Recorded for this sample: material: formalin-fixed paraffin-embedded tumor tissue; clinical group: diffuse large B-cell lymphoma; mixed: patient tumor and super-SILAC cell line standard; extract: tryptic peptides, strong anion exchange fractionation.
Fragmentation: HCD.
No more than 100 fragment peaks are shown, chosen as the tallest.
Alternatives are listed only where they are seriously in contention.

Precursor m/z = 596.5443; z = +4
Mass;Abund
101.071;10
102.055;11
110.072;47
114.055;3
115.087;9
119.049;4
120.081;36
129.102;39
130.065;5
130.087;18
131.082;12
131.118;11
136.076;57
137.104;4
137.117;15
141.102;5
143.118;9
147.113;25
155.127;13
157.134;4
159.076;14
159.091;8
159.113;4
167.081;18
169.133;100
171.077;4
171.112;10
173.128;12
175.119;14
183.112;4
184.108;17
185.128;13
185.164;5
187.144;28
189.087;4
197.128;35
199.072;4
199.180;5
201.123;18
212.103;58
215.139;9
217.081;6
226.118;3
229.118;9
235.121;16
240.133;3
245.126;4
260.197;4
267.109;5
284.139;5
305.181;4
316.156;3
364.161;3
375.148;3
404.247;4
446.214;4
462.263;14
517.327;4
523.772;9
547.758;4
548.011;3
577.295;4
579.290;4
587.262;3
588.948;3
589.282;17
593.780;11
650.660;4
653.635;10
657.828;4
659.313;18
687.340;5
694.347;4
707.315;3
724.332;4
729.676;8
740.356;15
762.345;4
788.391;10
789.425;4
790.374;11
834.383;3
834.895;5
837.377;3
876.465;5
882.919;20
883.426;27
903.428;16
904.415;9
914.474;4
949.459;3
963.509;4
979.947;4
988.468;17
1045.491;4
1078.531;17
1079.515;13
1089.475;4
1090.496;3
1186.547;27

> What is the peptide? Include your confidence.
PVPNPNPHESKPWYYDSLSR
Posterior probability: 0.99

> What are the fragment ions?
169.13 a2 | 136.08 imm. Y | 110.07 imm. H | 197.13 b2 | 1186.55 y9 | 883.43 y14²⁺ iso1 | 882.92 y14²⁺ | 659.31 y16³⁺ | 988.47 y16²⁺ | 903.43 y7 | 740.36 y6 | 462.26 y4 | 175.12 y1 | 593.78 y9²⁺ | 102.06 imm. E | 159.09 imm. W | 729.68 y18³⁺ | 657.83 y10²⁺ | 579.29 int(PHESK) | 245.13 y2-NH3 | 577.30 y5 | 979.95 y16-NH3²⁺ | 1045.49 y17²⁺ | 446.21 int(PNPH) | 834.38 y13²⁺ | 588.95 y14³⁺ | 364.16 int(PHE)

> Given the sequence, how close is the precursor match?
Taking 596.5421 as the calculated m/z, the error equals +3.7 ppm.